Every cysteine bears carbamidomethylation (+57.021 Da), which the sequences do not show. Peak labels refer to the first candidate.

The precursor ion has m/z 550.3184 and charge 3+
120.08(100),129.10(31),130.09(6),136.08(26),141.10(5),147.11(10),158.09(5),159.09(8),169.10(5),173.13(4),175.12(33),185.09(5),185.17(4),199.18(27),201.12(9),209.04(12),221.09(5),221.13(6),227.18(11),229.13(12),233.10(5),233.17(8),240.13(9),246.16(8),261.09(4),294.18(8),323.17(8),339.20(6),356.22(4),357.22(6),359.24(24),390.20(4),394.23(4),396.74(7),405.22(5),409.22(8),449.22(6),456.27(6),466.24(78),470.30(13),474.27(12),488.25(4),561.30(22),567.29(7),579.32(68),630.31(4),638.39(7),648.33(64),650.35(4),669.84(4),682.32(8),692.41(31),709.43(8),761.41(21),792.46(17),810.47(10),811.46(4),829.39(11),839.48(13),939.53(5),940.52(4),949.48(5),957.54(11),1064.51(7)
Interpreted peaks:
175.12	y1 +R
246.16	y2 +A
409.22	y3 +Y
466.24	y4 +G
579.32	y5 +I
692.41	y6 +I
839.48	y7 +F
940.52	y8 +T
357.22	b3 +DKL
470.30	b4 +L
638.39	b6 +PA
709.43	b7 +A
810.47	b8 +T
957.54	b9 +F
158.09	y1-NH3
229.13	y2-NH3
449.22	y4-NH3
339.20	b3-H2O
792.46	b8-H2O
396.74	b8-H2O²⁺
939.53	b9-H2O
141.10	int. PA-CO
169.10	int. PA
199.18	int. LL-CO
221.09	int. GY
227.18	int. LL
240.13	int. PAA
488.25	int. PAATF
120.08	immonium F
136.08	immonium Y
Potential peptides:
1) DKLLPAATFIIGYAR, 99%
Formula: C78H125N19O20; Bond coverage: 11 of 14; Observed mass: 1647.933 Da; Order taken from the database: D1-L3, P5-A6

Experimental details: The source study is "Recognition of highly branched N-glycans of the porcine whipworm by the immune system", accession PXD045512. Taxon: Trichuris suis. The digesting enzyme was trypsin. Which instrument? Q Exactive.